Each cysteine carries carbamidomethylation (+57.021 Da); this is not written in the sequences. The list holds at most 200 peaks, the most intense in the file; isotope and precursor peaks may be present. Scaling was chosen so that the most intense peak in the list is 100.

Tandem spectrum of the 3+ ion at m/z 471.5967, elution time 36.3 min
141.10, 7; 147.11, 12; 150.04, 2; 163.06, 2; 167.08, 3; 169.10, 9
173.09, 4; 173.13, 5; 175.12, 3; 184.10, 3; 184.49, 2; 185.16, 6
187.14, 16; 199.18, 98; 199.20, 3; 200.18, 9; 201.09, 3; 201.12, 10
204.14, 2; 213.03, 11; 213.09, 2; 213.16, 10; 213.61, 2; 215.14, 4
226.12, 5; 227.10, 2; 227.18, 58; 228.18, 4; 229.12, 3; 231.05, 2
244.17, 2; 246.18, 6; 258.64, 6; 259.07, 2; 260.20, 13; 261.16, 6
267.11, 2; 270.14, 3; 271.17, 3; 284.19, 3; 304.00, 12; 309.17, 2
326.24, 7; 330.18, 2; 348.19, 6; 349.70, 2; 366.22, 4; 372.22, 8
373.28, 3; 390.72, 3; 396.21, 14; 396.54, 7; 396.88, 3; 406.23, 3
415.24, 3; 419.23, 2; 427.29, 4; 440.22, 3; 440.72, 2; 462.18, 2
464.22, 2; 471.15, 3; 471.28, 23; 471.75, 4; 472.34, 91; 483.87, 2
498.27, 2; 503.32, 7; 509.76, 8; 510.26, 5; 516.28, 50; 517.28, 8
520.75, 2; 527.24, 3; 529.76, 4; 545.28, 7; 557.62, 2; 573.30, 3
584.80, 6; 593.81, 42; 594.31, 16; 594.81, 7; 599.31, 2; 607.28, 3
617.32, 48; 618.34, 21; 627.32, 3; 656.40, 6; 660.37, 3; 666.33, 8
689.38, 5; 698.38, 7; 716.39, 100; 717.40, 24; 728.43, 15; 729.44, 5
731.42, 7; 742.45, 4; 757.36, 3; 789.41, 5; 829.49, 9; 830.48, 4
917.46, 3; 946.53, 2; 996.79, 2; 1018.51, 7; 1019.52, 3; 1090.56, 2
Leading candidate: IIPATQEEDRLK (99%)
Molecular formula: C61H105N17O21 | Calculated monoisotopic mass: 1411.7671 Da | Precursor mass error: +0.8 ppm | Share of listed intensity explained: 32% | Backbone bonds with an ion: 8 of 11 | Protein: MAGUK p55 subfamily member 3 (MPP3, E1BGZ5) | Protein's organism: Bos taurus | Order not shown by the fragments: E8-R10
Annotation:
y1	147.11
y2	260.20
y5	660.37
y6	789.41
y7	917.46
y8	1018.51
y8++	509.76
y9++	545.28
y10++	593.81
y10+++	396.21
b2	227.18
y10-H2O++	584.80
a2	199.18
internal PAT	270.14
a2 iso1	200.18
b2 iso1	228.18
y10+++ iso1	396.54
y10+++ iso2	396.88
y8++ iso1	510.26
y10++ iso1	594.31
y10++ iso2	594.81
y8 iso1	1019.52

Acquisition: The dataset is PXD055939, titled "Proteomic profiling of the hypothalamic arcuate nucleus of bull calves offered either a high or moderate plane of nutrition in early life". Source organism: Bos taurus. Enzyme: trypsin. Setup: Q Exactive HF, HCD.